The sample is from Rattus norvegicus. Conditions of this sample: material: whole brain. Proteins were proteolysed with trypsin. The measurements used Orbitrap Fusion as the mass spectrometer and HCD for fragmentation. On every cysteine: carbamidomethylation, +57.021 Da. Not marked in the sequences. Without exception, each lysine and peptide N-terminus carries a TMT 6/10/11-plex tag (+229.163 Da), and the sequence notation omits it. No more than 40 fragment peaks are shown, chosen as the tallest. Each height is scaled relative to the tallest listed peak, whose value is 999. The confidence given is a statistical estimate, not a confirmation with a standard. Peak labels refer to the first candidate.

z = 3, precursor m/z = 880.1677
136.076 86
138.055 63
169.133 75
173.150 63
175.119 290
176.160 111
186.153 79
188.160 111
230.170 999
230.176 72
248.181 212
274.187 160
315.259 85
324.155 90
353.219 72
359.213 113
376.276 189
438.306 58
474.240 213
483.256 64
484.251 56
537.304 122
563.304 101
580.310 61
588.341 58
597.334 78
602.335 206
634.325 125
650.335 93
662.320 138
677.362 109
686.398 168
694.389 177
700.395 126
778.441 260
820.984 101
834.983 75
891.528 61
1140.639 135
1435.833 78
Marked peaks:
y1: 175.119
y2: 274.187
y5: 597.334
y6: 694.389
y10: 1140.639
y13: 1435.833
b1: 359.213
b2: 474.240
b4: 662.320
b7^2: 602.335
b9^2: 700.395
b11^2: 778.441
b12^2: 834.983
b13^2: 891.528
y4-NH3: 483.256
y5-NH3: 580.310
y6-NH3: 677.362
a4: 634.325
internal PPE: 324.155
internal PVVG: 353.219
imm Y: 136.076
intact tag: 230.170
Candidate sequences:
1) EDSTPSKPVVGIIYPPPEVR (high, 99%)
Calculated monoisotopic mass: 2637.4783 Da
Matched intensity: 67%
Bonds covered: 13 of 19
Protein: Splicing factor 3A subunit 1 (Sf3a1, D3ZQM0)
Residues: 31-50
Taxon: Rattus norvegicus
Observed mass: 2637.481 Da
Order not shown by the fragments: S3-T4, P5-K7, P8-V9, P16-E18